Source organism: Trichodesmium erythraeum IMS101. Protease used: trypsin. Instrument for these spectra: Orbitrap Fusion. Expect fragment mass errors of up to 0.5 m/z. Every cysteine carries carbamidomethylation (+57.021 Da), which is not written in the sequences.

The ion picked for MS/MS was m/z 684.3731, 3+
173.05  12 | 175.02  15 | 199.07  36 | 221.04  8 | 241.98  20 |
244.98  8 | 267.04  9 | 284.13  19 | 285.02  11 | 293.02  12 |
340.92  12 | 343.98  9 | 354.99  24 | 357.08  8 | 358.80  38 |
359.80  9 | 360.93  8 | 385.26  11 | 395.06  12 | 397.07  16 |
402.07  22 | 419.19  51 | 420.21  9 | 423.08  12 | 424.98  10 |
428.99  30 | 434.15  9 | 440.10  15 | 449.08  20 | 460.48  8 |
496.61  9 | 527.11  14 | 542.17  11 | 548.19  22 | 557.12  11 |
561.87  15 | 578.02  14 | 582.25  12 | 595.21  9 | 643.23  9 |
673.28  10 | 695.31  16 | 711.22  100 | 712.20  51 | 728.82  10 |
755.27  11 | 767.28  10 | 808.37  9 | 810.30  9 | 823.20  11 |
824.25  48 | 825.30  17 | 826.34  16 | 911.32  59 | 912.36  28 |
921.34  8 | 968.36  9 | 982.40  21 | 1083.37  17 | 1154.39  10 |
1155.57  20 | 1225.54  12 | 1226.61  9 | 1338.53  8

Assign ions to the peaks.
175.02 -> y1, 419.19 -> y3, 548.19 -> y4, 711.22 -> y5, 824.25 -> y6, 911.32 -> y7, 982.40 -> y8, 1083.37 -> y9, 542.17 -> y9(2+), 1154.39 -> y10, 578.02 -> y10(2+), 1225.54 -> y11, 284.13 -> b3, 397.07 -> b4, 695.31 -> b7, 449.08 -> b9(2+), 968.36 -> b10, 402.07 -> y3-NH3, 1338.53 -> y12-H2O, 808.37 -> b8-H2O, 440.10 -> b9-H2O(2+), 561.87 -> b12-H2O(2+), 199.07 -> a2, 420.21 -> y3+i, 712.20 -> y5+i, 825.30 -> y6+i, 912.36 -> y7+i, 1226.61 -> y11+i

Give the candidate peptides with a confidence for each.
ILGLLGQMAATASIYEPFR
Confidence in the match: high, 99%
Alternatives: none in contention

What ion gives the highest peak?
The ion observed at m/z 711.22 is y5. It represents the last 5 residues (YEPFR), charge 1+.

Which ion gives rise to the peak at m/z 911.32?
The m/z 911.32 peak is y7, meaning the last 7 residues (SIYEPFR), charge 1+.